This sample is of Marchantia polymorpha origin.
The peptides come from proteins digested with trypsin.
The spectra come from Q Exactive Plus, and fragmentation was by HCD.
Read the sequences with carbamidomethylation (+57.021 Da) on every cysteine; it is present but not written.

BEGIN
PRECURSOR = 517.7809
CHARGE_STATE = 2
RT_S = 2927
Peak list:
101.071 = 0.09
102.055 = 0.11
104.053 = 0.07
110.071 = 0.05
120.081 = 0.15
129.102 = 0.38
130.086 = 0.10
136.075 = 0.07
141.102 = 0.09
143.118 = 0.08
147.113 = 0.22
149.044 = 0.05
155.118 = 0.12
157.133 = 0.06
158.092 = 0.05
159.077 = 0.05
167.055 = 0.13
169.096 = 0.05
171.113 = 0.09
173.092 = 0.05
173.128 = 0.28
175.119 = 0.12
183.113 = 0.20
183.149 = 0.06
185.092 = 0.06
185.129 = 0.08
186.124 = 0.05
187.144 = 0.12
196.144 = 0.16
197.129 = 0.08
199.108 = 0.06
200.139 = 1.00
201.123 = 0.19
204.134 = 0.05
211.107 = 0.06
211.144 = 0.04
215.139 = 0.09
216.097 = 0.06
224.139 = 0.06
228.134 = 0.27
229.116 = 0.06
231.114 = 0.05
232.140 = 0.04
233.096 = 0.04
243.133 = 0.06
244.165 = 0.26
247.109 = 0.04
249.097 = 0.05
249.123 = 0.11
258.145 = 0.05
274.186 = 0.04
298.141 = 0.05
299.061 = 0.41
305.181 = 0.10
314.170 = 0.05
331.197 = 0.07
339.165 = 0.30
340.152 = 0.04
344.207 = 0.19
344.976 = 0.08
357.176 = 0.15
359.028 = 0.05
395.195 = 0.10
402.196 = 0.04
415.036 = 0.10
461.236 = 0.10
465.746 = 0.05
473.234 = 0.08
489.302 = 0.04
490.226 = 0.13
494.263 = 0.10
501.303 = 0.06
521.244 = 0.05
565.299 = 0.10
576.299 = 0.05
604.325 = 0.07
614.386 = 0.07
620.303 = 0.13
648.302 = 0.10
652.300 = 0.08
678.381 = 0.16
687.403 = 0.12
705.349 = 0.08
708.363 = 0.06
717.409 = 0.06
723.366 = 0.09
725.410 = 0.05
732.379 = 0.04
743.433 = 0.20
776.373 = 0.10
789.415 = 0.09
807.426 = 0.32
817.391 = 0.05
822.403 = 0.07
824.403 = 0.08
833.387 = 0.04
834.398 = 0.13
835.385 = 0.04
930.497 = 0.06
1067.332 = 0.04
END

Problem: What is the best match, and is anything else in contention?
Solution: NIEIAVM[Oxidation]TK
Certainty: 0.99

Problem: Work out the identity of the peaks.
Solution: 102.055 is Imm-E, 104.053 is Imm-M, 129.102 is y1-H2O, 130.086 is y1-NH3, 147.113 is y1, 200.139 is a2, 211.107 is b2-NH3, 228.134 is b2, 314.170 is internal-EIA, 331.197 is y3-CH4SO, 339.165 is b3-H2O, 340.152 is b3-NH3, 357.176 is b3, 395.195 is y3, 494.263 is y4, 501.303 is y5-CH4SO, 565.299 is y5, 614.386 is y6-CH4SO, 678.381 is y6, 743.433 is y7-CH4SO, 789.415 is y7-H2O, 807.426 is y7

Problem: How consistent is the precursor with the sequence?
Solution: The theoretical value, m/z 517.7812, yields a relative error of -0.5 ppm.

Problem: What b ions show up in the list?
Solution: b2 and b3.